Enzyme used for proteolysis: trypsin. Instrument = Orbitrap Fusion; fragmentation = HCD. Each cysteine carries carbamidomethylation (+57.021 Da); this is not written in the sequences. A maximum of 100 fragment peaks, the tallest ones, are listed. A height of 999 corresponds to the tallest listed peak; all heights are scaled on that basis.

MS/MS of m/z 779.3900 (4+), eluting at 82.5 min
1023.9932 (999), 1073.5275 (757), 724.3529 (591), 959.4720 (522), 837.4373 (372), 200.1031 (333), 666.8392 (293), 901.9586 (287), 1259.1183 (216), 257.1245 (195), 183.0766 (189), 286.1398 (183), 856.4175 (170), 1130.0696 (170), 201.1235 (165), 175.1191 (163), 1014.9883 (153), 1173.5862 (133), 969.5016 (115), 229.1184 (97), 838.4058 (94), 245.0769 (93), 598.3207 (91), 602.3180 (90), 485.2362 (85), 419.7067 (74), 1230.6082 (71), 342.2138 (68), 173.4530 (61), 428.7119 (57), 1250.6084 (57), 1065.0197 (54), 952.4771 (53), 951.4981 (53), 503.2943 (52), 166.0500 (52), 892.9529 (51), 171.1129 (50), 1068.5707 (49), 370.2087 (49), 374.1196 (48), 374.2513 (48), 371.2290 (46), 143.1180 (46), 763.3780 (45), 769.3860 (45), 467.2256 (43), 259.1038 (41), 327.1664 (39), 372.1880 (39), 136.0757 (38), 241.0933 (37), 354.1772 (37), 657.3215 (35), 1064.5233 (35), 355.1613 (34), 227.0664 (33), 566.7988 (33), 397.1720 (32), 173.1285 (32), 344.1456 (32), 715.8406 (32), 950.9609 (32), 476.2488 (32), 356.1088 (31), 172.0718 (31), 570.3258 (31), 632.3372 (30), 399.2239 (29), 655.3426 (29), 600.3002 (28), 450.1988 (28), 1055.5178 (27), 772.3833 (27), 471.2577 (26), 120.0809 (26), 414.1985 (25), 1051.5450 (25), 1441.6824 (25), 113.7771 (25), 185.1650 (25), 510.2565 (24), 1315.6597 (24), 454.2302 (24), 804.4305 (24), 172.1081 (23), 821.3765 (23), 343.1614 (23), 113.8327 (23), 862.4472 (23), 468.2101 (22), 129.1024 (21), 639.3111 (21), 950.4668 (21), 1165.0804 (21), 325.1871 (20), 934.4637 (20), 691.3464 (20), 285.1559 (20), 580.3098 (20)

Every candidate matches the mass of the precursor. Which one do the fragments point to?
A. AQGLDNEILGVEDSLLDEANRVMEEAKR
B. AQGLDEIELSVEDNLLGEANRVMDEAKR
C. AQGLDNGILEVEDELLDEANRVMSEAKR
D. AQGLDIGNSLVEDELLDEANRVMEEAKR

Option D: AQGLDIGNSLVEDELLDEANRVMEEAKR.

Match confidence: 99%
Matched peaks: 143.1180 -> GL-CO internal, 171.1129 -> GL internal, 172.0718 -> GN internal, 172.1081 -> a2, 173.1285 -> SL-CO internal, 175.1191 -> y1, 183.0766 -> b2-NH3, 200.1031 -> b2, 201.1235 -> SL internal, 227.0664 -> ED-H2O internal, 229.1184 -> LD internal, 241.0933 -> GNS-H2O internal, 245.0769 -> ED internal, 257.1245 -> b3, 259.1038 -> GNS internal, 285.1559 -> IGN internal, 286.1398 -> GLD internal, 342.2138 -> a4, 344.1456 -> VED internal, 356.1088 -> EDE-H2O internal, 370.2087 -> b4, 372.1880 -> IGNS internal, 374.1196 -> EDE internal, 374.2513 -> y3, 399.2239 -> GLDI internal, 414.1985 -> QGLD internal, 467.2256 -> b5-H2O, 468.2101 -> b5-NH3, 485.2362 -> b5, 503.2943 -> y4, 566.7988 -> y9 2+, 570.3258 -> a6, 580.3098 -> b6-H2O, 598.3207 -> b6, 602.3180 -> y10 2+, 632.3372 -> y5, 655.3426 -> b7, 666.8392 -> y11 2+, 715.8406 -> y12-NH3 2+, 724.3529 -> y12 2+, 763.3780 -> y6, 769.3860 -> b8, 772.3833 -> y13-NH3 2+, 837.4373 -> y14 2+, 838.4058 -> b9-H2O, 856.4175 -> b9, 862.4472 -> y7, 892.9529 -> y15-H2O 2+, 901.9586 -> y15 2+, 950.4668 -> y16-H2O 2+, 950.9609 -> y16-NH3 2+, 951.4981 -> b10-H2O, 952.4771 -> b10-NH3, 959.4720 -> y16 2+, 969.5016 -> b10, 1014.9883 -> y17-H2O 2+, 1023.9932 -> y17 2+, 1051.5450 -> b11-NH3, 1064.5233 -> y18-H2O 2+, 1065.0197 -> y18-NH3 2+, 1068.5707 -> b11, 1073.5275 -> y18 2+, 1130.0696 -> y19 2+, 1165.0804 -> y20-NH3 2+, 1173.5862 -> y20 2+, 1230.6082 -> y21 2+, 1250.6084 -> y22-NH3 2+, 1259.1183 -> y22 2+, 1315.6597 -> y23 2+, 1441.6824 -> b14